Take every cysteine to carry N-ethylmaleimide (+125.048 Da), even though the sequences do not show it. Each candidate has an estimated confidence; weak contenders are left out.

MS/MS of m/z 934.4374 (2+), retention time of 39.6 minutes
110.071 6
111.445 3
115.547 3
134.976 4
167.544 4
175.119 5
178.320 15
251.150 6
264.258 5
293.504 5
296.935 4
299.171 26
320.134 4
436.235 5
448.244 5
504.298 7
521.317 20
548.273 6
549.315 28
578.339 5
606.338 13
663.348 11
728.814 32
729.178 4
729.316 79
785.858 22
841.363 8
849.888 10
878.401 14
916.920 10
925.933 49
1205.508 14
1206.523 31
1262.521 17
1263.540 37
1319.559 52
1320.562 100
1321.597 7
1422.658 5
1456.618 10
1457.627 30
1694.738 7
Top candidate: LGQLHGGPSSCSATGTNR
Assignment confidence: highly likely, 90%
Calculated mass: 1866.8643 Da; Error: -2.1 ppm; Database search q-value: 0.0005; Protein match: Protease 1 (P15636); Residues: 411-428; Measured neutral mass: 1866.860 Da; Cleavage: one end was not made by the enzyme
Ion assignments:
110.07 → immonium H
175.12 → y1
299.17 → b3
521.32 → a5
548.27 → y5
549.32 → b5
578.34 → a6
606.34 → b6
663.35 → b7
728.81 → y14++
925.93 → p-NH3++
1205.51 → y11
1262.52 → y12
1319.56 → y13
1456.62 → y14

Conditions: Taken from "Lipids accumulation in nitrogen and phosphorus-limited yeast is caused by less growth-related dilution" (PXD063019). Species listed for the study: Yarrowia lipolytica and Rhodotorula toruloides. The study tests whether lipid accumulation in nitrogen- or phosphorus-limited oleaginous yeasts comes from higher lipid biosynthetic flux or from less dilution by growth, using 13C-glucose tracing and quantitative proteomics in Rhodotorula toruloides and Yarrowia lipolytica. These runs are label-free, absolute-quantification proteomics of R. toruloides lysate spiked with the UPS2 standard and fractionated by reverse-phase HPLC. The sample was digested using trypsin. Precursors were fragmented using HCD.